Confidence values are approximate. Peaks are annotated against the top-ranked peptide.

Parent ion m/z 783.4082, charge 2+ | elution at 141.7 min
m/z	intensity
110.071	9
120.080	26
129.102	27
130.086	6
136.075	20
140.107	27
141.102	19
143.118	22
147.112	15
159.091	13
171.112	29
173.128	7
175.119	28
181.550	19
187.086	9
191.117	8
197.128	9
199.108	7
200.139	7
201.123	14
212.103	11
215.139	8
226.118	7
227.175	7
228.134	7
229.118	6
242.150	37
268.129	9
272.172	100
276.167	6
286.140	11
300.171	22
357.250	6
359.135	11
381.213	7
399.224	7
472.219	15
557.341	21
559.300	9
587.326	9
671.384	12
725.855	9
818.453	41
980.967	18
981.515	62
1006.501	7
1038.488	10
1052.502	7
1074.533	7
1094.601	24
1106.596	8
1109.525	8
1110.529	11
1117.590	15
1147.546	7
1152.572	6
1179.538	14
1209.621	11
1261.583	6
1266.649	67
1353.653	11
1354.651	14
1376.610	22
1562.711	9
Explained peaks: 120.08 is imm(F), 136.08 is imm(Y), 159.09 is imm(W), 175.12 is y1, 201.12 is int(DI-CO), 212.10 is int(NP), 229.12 is int(DI), 276.17 is y2, 286.14 is int(GDI), 300.17 is b2, 359.14 is int(WGD), 472.22 is b4, 557.34 is y4, 671.38 is y5, 818.45 is y6, 981.52 is y7, 1094.60 is y8, 1209.62 is y9, 1266.65 is y10
Peptide call: LWGDIYFNPK[Propionyl]TR 90%
Chemical formula: C75H108N18O19; Calculated monoisotopic mass: 1564.8038 Da; Matched intensity: 40%; Cleavages seen: 9 of 11; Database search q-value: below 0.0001; Stretches of unproven order: L1-W2, P9-K10

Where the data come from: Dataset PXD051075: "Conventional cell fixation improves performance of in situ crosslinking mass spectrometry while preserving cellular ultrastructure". The study's record names Escherichia coli and Homo sapiens. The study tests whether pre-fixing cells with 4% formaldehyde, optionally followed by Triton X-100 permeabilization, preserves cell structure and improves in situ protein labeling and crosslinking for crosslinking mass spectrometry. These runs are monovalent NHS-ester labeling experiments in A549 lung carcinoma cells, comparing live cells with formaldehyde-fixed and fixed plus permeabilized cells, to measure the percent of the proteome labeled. Proteolytic enzyme: trypsin. The instrument was Orbitrap Eclipse, and the fragmentation method was HCD.